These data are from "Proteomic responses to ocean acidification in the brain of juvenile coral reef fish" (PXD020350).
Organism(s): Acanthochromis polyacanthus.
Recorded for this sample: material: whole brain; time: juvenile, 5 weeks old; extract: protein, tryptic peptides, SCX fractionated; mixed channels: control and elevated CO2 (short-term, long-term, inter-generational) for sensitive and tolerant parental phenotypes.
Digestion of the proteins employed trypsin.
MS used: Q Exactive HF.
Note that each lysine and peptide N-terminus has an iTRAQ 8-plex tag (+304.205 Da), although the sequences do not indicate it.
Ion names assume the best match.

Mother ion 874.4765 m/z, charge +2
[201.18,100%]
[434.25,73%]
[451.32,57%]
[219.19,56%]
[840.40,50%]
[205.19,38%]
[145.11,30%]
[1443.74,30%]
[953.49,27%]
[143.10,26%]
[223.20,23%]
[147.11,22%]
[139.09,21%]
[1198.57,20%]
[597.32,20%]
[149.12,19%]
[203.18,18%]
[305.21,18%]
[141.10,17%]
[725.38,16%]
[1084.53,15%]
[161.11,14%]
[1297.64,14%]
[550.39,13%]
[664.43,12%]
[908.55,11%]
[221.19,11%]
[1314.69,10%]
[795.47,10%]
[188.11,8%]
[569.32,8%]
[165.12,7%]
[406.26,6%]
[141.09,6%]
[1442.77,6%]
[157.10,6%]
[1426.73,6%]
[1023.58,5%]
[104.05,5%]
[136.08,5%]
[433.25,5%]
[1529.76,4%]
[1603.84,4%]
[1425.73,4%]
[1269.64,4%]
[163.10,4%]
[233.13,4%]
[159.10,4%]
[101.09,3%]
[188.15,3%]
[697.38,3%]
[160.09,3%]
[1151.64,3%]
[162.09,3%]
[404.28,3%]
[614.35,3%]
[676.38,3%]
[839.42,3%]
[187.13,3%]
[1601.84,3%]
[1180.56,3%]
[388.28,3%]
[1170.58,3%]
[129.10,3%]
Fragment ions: 434.25: b1, 451.32: y1, 840.40: b4, 953.49: b5, 1198.57: b7, 597.32: b2, 305.21: intact tag, 725.38: b3, 1084.53: b6, 1297.64: b8, 550.39: y2, 664.43: y3, 908.55: y5, 1314.69: y8, 795.47: y4, 569.32: a2, 406.26: a1, 1023.58: y6, 104.05: M immonium, 136.08: Y immonium, 1269.64: a8, 697.38: a3, 1151.64: y7, 1180.56: b7-H2O, 1170.58: a7
Candidate: EYQDLMNVK
Chance of being right: 99%
Also possible: none
Calculated monoisotopic mass: 1746.9436 Da
Precursor error: -2.9 ppm
Intensity explained: 44%
Backbone bonds with an ion: 8 of 8
Residues whose order the peaks leave open: none